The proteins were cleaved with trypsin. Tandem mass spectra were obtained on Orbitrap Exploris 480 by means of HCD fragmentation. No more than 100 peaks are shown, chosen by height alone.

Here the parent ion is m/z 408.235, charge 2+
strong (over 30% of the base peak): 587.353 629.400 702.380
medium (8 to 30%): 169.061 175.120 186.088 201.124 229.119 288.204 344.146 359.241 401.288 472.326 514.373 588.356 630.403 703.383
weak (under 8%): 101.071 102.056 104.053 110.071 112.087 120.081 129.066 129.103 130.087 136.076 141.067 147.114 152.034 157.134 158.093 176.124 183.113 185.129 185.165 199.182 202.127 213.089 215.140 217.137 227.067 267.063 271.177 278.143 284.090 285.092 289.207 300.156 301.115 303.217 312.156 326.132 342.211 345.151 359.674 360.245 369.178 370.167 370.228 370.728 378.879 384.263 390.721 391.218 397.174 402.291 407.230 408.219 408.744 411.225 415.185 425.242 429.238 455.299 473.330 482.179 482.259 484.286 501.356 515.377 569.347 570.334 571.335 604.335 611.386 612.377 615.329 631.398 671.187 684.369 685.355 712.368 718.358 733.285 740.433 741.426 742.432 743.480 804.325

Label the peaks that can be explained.
112.09,imm R-NH3
157.13,IA-CO internal
158.09,y1-NH3
175.12,y1
176.12,y1 iso1
185.13,IA internal
201.12,a2
202.13,a2 iso1
229.12,b2
271.18,y2-NH3
288.20,y2
289.21,y2 iso1
300.16,DIA internal
326.13,b3-H2O
342.21,y3-NH3
344.15,b3
345.15,b3 iso1
359.24,y3
360.25,y3 iso1
415.19,DDIA internal
455.30,y4-NH3
472.33,y4
473.33,y4 iso1
569.35,y5-H2O
587.35,y5
588.36,y5 iso1
684.37,y6-H2O
685.36,y6-NH3
702.38,y6
703.38,y6 iso1

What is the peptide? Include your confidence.
IDDIALR
Match probability: 90%
Another precursor seems to contribute: GQDLILR (2+), giving b2 186.09, b3 301.12, y3 401.29, y4 514.37, y5 629.40